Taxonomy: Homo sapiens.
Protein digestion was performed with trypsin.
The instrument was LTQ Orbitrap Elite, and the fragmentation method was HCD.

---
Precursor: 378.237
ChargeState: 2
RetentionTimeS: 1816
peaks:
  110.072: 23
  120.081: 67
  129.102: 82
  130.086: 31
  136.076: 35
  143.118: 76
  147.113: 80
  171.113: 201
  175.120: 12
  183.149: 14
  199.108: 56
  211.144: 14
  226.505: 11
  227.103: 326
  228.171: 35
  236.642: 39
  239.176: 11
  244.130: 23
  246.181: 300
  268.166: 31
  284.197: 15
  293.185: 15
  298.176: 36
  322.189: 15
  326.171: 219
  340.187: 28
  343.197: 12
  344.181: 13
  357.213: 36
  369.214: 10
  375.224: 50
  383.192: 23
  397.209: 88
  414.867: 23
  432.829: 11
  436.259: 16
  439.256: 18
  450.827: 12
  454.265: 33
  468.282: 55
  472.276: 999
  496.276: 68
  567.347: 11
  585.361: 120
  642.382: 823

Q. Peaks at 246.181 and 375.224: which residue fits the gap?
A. Subtraction gives 129.043, which matches the residue mass of glutamate (E) (129.043).

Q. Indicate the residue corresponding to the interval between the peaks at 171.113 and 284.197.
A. The distance between the peaks is 113.084, which fits the residue mass of leucine or isoleucine (L/I), 113.084.

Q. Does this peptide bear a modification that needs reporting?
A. No reportable modification.

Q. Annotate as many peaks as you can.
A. 129.102 (y_1-18), 130.086 (y_1-17), 143.118 (a_2), 147.113 (y_1), 171.113 (b_2), 183.149 (int IP-28), 199.108 (int PE-28), 211.144 (int IP), 227.103 (int PE), 228.171 (y_2-18), 236.642 (y_4^2), 246.181 (y_2), 284.197 (b_3), 293.185 (y_5^2), 326.171 (int PEV), 340.187 (int IPE), 357.213 (y_3-18), 375.224 (y_3), 439.256 (int IPEV), 454.265 (y_4-18), 472.276 (y_4), 567.347 (y_5-18), 585.361 (y_5)

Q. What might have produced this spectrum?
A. VAIPEVK [confident, 98%]

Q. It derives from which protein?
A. Serine/threonine-protein kinase WNK1 (WNK1, Q9H4A3), residues 447 to 453.

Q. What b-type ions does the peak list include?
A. b2 and b3.

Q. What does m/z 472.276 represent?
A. The ion y_4 gives the peak at m/z 472.276; it corresponds to the last 4 residues (PEVK), charge 1+.

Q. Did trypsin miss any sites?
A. Count: 0.